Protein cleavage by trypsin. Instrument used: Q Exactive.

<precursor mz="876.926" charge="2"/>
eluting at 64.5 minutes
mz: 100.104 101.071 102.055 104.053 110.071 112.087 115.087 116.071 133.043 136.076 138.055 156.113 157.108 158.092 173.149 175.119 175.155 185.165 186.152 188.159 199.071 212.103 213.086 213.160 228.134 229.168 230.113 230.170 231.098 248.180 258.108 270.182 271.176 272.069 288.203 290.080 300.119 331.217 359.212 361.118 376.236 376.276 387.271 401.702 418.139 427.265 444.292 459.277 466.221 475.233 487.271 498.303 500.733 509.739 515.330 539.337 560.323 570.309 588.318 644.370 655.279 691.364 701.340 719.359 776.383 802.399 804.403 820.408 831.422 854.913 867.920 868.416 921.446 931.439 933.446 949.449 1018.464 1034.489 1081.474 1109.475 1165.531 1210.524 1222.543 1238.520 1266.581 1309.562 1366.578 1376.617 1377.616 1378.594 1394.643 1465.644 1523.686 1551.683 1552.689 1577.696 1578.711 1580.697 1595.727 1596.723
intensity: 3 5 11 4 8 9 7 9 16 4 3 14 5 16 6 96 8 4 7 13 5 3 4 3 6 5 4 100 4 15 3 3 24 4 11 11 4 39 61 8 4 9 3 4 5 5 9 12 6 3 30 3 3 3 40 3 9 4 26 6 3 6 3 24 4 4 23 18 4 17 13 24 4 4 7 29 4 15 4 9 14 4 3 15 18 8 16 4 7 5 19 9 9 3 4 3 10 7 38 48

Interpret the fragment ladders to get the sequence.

Taking the precursor at m/z 876.926 with its charge of 2+, we get a neutral mass of 1751.837 Da.

y-ion series, C-terminus onward, starting at 19.018 (water plus a proton):
y1 175.119: +156.101 = R
y2 288.203: +113.084 = L/I
y3 387.271: +99.068 = V
y4 444.292: +57.021 = G
y5 515.330: +71.038 = A
y6 644.370: +129.040 = E
y7 804.403: +160.033 = C(+57.02)
y8 933.446: +129.043 = E
y9 1034.489: +101.043 = T
y10 1165.531: +131.042 = M
y11 1266.581: +101.050 = T
y12 1394.643: +128.062 = Q
From the end of the y ladder to the whole peptide (MH+): 358.20 = E with the terminal +229.16

b series, N-terminal residue first, counted from a proton (1.007):
b1 359.212: +358.205 = E with the terminal +229.16
b2 487.271: +128.059 = Q
b3 588.318: +101.047 = T
b4 719.359: +131.041 = M
b5 820.408: +101.049 = T
b6 949.449: +129.041 = E
b7 1109.475: +160.026 = C(+57.02)
b8 1238.520: +129.045 = E
b9 1309.562: +71.042 = A
b10 1366.578: +57.016 = G
b11 1465.644: +99.066 = V
Last b -> MH+ - H2O (whole peptide): 269.19 = a gap, perhaps L/I + R

The match is (tmt)-EQTMTEC(cam)EAGVLR (calculated mass 1751.839 Da). The masses do not tell L from I, so that choice is not read from the ladders.

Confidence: 99%
Peak labels:
imm. Q 101.071
imm. E 102.055
imm. M 104.053
imm. R-NH3 112.087
imm. C(cam) 133.043
y1-H2O 157.108
y1-NH3 158.092
y1 175.119
int(VL-CO) 185.165
int(QT-H2O) 212.103
int(TE-H2O) 213.086
int(VL) 213.160
int(AGV) 228.134
int(QT) 230.113
whole tag 230.170
int(TE) 231.098
int(EAG) 258.108
int(GVL) 270.182
y2-NH3 271.176
int(EC(cam)-H2O) 272.069
y2 288.203
int(EC(cam)) 290.080
a1 331.217
b1 359.212
int(C(cam)EA) 361.118
y3 387.271
int(C(cam)EAG) 418.139
y4-NH3 427.265
y4 444.292
a2 459.277
b2 487.271
y5-NH3 498.303
y5 515.330
a3 560.323
b3-H2O 570.309
b3 588.318
y6 644.370
a4 691.364
b4 719.359
b5-H2O 802.399
y7 804.403
b5 820.408
prec-H2O²⁺ 867.920
prec-NH3²⁺ 868.416
b6-H2O 931.439
y8 933.446
b6 949.449
y9 1034.489
b7 1109.475
y10 1165.531
a8 1210.524
b8 1238.520
y11 1266.581
b9 1309.562
b10 1366.578
y12-H2O 1376.617
y12-NH3 1377.616
y12 1394.643
b11 1465.644